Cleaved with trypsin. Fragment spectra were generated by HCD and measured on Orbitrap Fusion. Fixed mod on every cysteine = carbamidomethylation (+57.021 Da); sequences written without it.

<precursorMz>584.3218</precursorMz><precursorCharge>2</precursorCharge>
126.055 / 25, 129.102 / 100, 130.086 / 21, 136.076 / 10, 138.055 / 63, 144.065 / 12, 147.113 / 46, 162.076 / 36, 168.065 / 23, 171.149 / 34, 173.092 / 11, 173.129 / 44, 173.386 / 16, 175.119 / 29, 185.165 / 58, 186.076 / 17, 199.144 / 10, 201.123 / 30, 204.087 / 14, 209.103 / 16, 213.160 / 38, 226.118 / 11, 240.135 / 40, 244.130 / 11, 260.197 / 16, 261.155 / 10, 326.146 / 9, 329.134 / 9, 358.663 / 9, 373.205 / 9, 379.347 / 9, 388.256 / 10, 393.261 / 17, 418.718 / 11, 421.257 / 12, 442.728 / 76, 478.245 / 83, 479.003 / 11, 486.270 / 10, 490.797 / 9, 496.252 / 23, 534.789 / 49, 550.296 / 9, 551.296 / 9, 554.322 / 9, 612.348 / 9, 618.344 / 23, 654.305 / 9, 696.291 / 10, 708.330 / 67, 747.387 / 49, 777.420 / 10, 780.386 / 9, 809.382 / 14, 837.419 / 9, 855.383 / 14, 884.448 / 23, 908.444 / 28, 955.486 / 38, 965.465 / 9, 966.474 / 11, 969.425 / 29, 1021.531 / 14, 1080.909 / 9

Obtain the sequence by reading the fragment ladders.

The 2+ precursor at m/z 584.3218 corresponds to a neutral mass of 1166.629 Da.

For the y series, read from the C-terminus and start from water plus a proton (19.018):
y1 147.113: +128.095 = K
y2 260.197: +113.084 = L/I
y? 388.256: +128.059 = perhaps Q, or A + G (order unknown)
y? 618.344: +230.088 = perhaps E + T (order unknown)
y? 747.387: +129.043 = E
y? 884.448: +137.061 = H
y? 955.486: +71.038 = A
Step from the last y ion to MH+: 212.15 = perhaps L/I + V (order unknown)

b series, read from the N-terminus, beginning at a proton (1.007):
b2 213.160: +212.153 = perhaps L/I + V (order unknown)
b4 421.257: +208.097 = perhaps A + H (order unknown)
b5 550.296: +129.039 = E
b7 780.386: +230.090 = perhaps E + T, or M + V (order unknown)
b8 837.419: +57.033 = G
b9 908.444: +71.025 = A
b10 1021.531: +113.087 = L/I
Between the last b ion and the whole peptide (MH+ - H2O): 128.09 = K

From these steps alone: [gap 212.153]AHE[gap 230.090]GALK. Any L could be I.

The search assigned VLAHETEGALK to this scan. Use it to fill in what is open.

212.153: VL, 212.152 by calculation
230.090: TE, 230.090 by calculation
Peptide mass: 1166.630 Da (calculated).

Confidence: 0.99
Annotation: y1-H2O+ at 129.10; y1-NH3+ at 130.09; y1+ at 147.11; a2+ at 185.17; int. AH at 209.10; b2+ at 213.16; y2+ at 260.20; y4+ at 388.26; a4+ at 393.26; b4+ at 421.26; y8++ at 442.73; y9++ at 478.25; y10++ at 534.79; b5+ at 550.30; y6+ at 618.34; y7+ at 747.39; b7+ at 780.39; b8+ at 837.42; y8+ at 884.45; b9+ at 908.44; y9+ at 955.49; b10+ at 1021.53